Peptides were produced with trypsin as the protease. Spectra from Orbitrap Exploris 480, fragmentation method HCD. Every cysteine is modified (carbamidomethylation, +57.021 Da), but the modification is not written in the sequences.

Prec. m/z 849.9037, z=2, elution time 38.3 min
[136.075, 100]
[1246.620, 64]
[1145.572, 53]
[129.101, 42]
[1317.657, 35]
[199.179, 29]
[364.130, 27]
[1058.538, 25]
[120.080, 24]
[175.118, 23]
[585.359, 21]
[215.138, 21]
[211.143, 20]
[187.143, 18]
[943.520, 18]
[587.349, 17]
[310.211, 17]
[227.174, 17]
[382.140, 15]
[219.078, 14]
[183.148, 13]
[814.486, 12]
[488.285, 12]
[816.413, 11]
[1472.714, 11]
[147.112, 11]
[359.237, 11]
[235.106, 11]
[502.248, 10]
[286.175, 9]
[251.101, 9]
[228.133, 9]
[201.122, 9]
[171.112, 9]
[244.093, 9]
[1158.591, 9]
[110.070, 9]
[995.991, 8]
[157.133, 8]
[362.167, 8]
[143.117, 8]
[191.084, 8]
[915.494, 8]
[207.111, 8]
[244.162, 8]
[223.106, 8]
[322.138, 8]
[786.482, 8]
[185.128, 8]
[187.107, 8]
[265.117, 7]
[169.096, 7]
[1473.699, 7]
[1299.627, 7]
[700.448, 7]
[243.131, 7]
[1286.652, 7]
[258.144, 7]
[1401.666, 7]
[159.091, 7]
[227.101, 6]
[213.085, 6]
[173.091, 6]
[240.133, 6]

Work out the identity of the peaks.
136.08 immonium Y, 157.13 int. AI-CO, 173.09 int. AT, 175.12 y1, 185.13 int. AI, 191.08 a2, 207.11 int. YA-CO, 219.08 b2, 223.11 int. SY-CO, 228.13 int. NI, 235.11 int. YA, 244.09 int. EN, 251.10 int. SY, 322.14 int. SYA, 359.24 y3, 364.13 b3-H2O, 382.14 b3, 488.29 y4, 587.35 y5, 814.49 y7, 943.52 y8, 1058.54 y9, 1145.57 y10, 1246.62 y11, 1299.63 y12-H2O, 1317.66 y12

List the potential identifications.
MSYATSDENIVEAIR
ID confidence: confident
Next best: nothing close